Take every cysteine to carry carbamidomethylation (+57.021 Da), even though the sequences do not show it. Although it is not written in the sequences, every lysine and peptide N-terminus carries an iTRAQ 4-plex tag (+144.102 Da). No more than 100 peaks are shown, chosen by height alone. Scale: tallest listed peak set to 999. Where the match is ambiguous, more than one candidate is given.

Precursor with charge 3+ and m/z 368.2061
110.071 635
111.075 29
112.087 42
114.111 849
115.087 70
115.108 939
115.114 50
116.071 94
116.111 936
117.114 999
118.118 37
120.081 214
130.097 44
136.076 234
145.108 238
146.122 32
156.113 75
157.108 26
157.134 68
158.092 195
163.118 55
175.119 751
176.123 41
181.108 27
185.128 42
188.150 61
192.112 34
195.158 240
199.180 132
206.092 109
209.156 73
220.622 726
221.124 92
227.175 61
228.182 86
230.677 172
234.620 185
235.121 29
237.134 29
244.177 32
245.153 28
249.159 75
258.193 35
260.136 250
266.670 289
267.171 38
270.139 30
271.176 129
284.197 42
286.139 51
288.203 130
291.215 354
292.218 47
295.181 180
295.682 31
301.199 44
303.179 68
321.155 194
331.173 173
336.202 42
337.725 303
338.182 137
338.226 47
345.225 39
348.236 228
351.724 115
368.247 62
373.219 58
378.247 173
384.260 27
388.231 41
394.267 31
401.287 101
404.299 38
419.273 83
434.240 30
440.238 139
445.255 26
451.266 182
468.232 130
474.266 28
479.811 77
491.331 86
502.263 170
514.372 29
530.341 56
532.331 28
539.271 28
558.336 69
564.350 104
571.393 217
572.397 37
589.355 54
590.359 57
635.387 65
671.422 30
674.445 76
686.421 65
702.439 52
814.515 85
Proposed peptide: DAHALIYR, 0.90
Mods: only the fixed ones
Chemical formula: C47[13C]3H79N14[15N]O13
Mass error: -8.0 ppm
Bonds covered: 7 of 7
Species: Mus musculus
Observed mass: 1101.596 Da
Residues the ladder does not order: none
Fragment matches: 110.07 is imm H, 111.08 is imm H isotope, 112.09 is imm R-NH3, 114.11 is reporter, 115.11 is reporter, 115.11 is reporter, 116.11 is reporter, 117.11 is reporter, 118.12 is reporter isotope, 136.08 is imm Y, 145.11 is tag ion, 157.11 is y1-H2O, 158.09 is y1-NH3, 175.12 is y1, 176.12 is y1 isotope, 234.62 is b3^2+, 235.12 is b3^2+ isotope, 260.14 is b1, 270.14 is b4^2+, 303.18 is a2, 321.16 is y2-NH3, 331.17 is b2, 338.18 is y2, 434.24 is y3-NH3, 440.24 is a3, 451.27 is y3, 468.23 is b3, 539.27 is b4, 564.35 is y4, 635.39 is y5

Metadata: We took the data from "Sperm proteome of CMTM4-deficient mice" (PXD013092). The sample was prepared from Mus musculus. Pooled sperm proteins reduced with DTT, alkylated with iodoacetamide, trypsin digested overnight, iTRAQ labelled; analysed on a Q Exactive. Experimental condition: material: sperm; itraq mix: Cmtm4 knockout and wild type. Protease for the digest: trypsin. Note that the instrument was Q Exactive.